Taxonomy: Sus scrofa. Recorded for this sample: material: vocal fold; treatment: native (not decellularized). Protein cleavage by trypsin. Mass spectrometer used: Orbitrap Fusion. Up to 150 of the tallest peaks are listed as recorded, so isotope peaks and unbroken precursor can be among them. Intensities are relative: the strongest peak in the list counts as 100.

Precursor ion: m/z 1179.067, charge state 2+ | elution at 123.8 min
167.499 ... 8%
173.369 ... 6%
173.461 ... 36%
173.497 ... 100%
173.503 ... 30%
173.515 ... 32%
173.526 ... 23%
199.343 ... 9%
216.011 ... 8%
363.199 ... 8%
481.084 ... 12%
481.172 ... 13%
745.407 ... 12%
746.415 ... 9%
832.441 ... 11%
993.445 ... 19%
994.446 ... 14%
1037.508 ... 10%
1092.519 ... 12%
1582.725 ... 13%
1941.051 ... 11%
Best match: SATFQIQNFDIVC[Carboxymethyl]SPVWTSR (fairly high)
Calculated mass: 2356.1158 Da; Bonds covered: 6 of 19; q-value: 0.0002; From protein: Collagen alpha-1(XII) chain (COL12A1, A0A4X1UX90); Order taken from the database: S1-F9, D10-I11, P15-W17, T18-R20
Identified fragments: y3 at 363.199; y6 at 745.407; y6 iso1 at 746.415; y7 at 832.441; y8 at 993.445; y8 iso1 at 994.446; b9 at 1037.508; y9 at 1092.519